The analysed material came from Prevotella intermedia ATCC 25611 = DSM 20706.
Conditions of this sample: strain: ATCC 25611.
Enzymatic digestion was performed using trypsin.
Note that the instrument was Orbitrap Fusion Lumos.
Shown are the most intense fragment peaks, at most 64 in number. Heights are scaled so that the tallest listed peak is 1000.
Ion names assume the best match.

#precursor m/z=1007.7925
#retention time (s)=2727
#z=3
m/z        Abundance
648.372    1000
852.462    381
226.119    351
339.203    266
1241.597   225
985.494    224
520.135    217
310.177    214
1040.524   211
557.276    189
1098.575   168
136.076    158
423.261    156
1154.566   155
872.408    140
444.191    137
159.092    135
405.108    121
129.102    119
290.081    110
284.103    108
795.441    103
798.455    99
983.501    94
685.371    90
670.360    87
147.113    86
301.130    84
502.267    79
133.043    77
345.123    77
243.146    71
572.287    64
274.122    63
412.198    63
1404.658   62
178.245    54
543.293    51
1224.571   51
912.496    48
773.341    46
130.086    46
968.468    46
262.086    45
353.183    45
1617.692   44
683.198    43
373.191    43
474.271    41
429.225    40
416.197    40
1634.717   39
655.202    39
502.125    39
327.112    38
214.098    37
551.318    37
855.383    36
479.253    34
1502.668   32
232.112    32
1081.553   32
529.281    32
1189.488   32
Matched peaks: 147.113: y1+ +K; 310.177: y2+ +Y; 423.261: y3+ +I; 551.318: y4+ +Q; 648.372: y5+ +P; 795.441: y6+ +F; 852.462: y7+ +G; 983.501: y8+ +M; 1040.524: y9+ +G; 1154.566: y10+ +N; 1241.597: y11+ +S; 1404.658: y12+ +Y; 1634.717: y14+ +DD; 301.130: b2+ +WN; 429.225: b3+ +K; 773.341: b6+ +PSC(+57.02); 872.408: b7+ +V; 985.494: b8+ +L; 1098.575: b9+ +I; 1502.668: b12+ +C(+57.02)ED; 1617.692: b13+ +D; 129.102: y1-H2O+; 130.086: y1-NH3+; 1224.571: y11-NH3+; 284.103: b2-NH3+; 412.198: b3-NH3+; 855.383: b7-NH3+; 968.468: b8-NH3+; 1081.553: b9-NH3+; 226.119: internal PQ; 243.146: internal NK; 262.086: internal C(+57.02)E-CO; 274.122: internal IC(+57.02); 290.081: internal C(+57.02)E; 327.112: internal PSC(+57.02)-H2O; 339.203: internal PQI; 345.123: internal PSC(+57.02); 373.191: internal C(+57.02)VL; 405.108: internal C(+57.02)ED; 444.191: internal PSC(+57.02)V; 502.267: internal PQIY; 520.135: internal C(+57.02)EDD; 557.276: internal PSC(+57.02)VL; 670.360: internal PSC(+57.02)VLI; 133.043: Imm-C(cam); 136.076: Imm-Y; 159.092: Imm-W
Peptide candidates:
#1 WNKPSC(+57.02)VLIC(+57.02)EDDYSNGMGFPQIYK (99%)
Molecular formula: C134H197N33O41S3
Theoretical neutral mass: 3020.3507 Da
Mass error: +1.6 ppm
Explained intensity: 88%
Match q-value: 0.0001
Neutral mass: 3020.356 Da
Order taken from the database: W1-N2, P4-C6, C10-E11